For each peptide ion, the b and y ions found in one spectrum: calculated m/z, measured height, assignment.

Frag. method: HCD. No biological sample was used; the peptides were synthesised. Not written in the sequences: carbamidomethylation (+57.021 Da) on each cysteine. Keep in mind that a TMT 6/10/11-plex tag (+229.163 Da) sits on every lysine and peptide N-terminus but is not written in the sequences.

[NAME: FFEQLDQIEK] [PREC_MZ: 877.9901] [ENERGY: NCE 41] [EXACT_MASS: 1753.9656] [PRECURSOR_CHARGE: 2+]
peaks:
[377.239]=1.00 b1+
[653.350]=0.78 b3+
[376.276]=0.65 y1+
[1009.519]=0.64 b6+
[781.408]=0.61 b4+
[505.318]=0.48 y2+
[524.307]=0.48 b2+
[746.461]=0.31 y4+
[1137.578]=0.24 b7+
[618.402]=0.23 y3+
[861.488]=0.17 y5+
[894.492]=0.17 b5+
[974.572]=0.10 y6+
[1102.631]=0.05 y7+
[1379.704]=0.05 b9+
[1231.673]=0.04 y8+
[1250.662]=0.04 b8+
[1378.742]=0.04 y9+
$$$$

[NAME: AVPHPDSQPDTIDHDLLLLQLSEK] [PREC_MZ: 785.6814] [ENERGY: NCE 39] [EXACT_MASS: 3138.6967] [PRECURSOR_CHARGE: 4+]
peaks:
[618.966]=1.00 b15+++
[592.350]=0.43 y3+
[634.387]=0.40 b4+
[656.660]=0.39 b16+++
[400.276]=0.32 b2+
[376.276]=0.29 y1+
[705.434]=0.26 y4+
[833.493]=0.20 y5+
[801.902]=0.17 b13++
[946.577]=0.16 y6+
[423.737]=0.15 b6++
[505.318]=0.15 y2+
[531.282]=0.14 b8++
[694.355]=0.14 b17+++
[317.697]=0.09 b4++
[637.322]=0.07 b10++
[927.945]=0.07 b15++
[301.207]=0.06 b1+
[580.623]=0.06 b14+++
[1059.661]=0.06 y7+
[497.328]=0.05 b3+
[984.487]=0.05 b16++
[467.253]=0.04 b7++
[687.846]=0.03 b11++
[1172.745]=0.03 y8+
[579.809]=0.02 b9++
[744.388]=0.02 b12++
[1041.029]=0.02 b17++
[1061.558]=0.02 b8+
[1285.829]=0.01 y9+
$$$$

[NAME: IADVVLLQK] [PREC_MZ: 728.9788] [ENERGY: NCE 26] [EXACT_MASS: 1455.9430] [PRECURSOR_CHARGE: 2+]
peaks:
[529.318]=1.00 b3+
[928.639]=0.86 y6+
[343.254]=0.50 b1+
[730.502]=0.43 y4+
[1114.703]=0.43 y8+
[376.276]=0.36 y1+
[504.334]=0.36 y2+
[617.418]=0.36 y3+
[628.387]=0.36 b4+
[727.455]=0.36 b5+
[829.571]=0.36 y5+
[840.539]=0.36 b6+
[953.623]=0.29 b7+
[414.291]=0.21 b2+
[1043.666]=0.21 y7+
[1081.682]=0.14 b8+
$$$$

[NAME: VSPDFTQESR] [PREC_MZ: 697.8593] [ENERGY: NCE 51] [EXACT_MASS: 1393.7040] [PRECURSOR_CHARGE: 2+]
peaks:
[628.350]=1.00 b4+
[262.151]=0.96 y2+
[175.119]=0.91 y1+
[329.239]=0.88 b1+
[416.271]=0.70 b2+
[767.368]=0.15 y6+
[391.194]=0.07 y3+
[519.252]=0.06 y4+
[775.419]=0.06 b5+
[620.300]=0.04 y5+
[882.395]=0.02 y7+
[876.466]=0.01 b6+
[979.448]=0.01 y8+
$$$$

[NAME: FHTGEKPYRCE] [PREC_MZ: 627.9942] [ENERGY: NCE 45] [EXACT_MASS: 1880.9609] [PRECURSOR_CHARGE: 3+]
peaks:
[377.239]=1.00 b1+
[628.364]=0.74 b7++
[724.308]=0.56 y5+
[514.298]=0.54 b2+
[308.091]=0.32 y2+
[801.409]=0.31 b5+
[579.837]=0.27 b6++
[1081.566]=0.20 y6+
[1368.678]=0.20 y9+
[753.372]=0.17 y10++
[257.652]=0.16 b2++
[1267.630]=0.15 y8+
[308.176]=0.13 b3++
[464.192]=0.13 y3+
[615.345]=0.13 b3+
[401.208]=0.12 b5++
[541.287]=0.12 y6++
[684.843]=0.12 y9++
[672.367]=0.10 b4+
[148.060]=0.08 y1+
[709.895]=0.08 b8++
[627.255]=0.07 y4+
[336.687]=0.05 b4++
$$$$

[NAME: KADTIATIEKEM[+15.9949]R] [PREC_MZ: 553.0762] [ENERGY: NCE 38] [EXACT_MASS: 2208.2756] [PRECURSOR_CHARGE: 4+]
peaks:
[387.250]=1.00 b3++
[175.119]=0.47 y1+
[630.050]=0.46 b11+++
[580.358]=0.35 b7++
[529.834]=0.33 b6++
[494.316]=0.29 b5++
[437.774]=0.24 b4++
[587.036]=0.20 b10+++
[294.218]=0.18 b1++
[322.154]=0.11 y2+
[329.736]=0.09 b2++
[636.900]=0.08 b8++
[701.421]=0.08 b9++
[679.062]=0.04 b12+++
[718.903]=0.04 y10++
[404.731]=0.03 y4++
[1058.661]=0.02 b6+
[1159.709]=0.02 b7+
[611.837]=0.01 y8++
$$$$

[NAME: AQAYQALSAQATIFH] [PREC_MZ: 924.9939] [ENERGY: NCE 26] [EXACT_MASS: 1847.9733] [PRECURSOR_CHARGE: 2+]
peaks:
[303.145]=1.00 y2+
[156.077]=0.88 y1+
[975.546]=0.24 b7+
[416.229]=0.18 y3+
[862.462]=0.18 b6+
[500.303]=0.12 b3+
[517.277]=0.12 y4+
[791.425]=0.12 b5+
[1062.578]=0.12 b8+
[1133.615]=0.12 b9+
[301.207]=0.06 b1+
[429.266]=0.06 b2+
[588.314]=0.06 y5+
[663.366]=0.06 b4+
[1261.674]=0.06 b10+
[1433.759]=0.06 b12+
$$$$

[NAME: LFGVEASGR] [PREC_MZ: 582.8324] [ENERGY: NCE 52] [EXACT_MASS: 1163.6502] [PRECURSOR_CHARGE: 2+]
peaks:
[175.119]=1.00 y1+
[547.344]=0.91 b3+
[343.254]=0.83 b1+
[390.210]=0.56 y4+
[490.323]=0.35 b2+
[232.140]=0.29 y2+
[646.413]=0.29 b4+
[319.172]=0.19 y3+
[775.455]=0.16 b5+
[675.342]=0.08 y7+
[519.252]=0.06 y5+
[822.410]=0.06 y8+
[618.321]=0.03 y6+
[846.492]=0.01 b6+
$$$$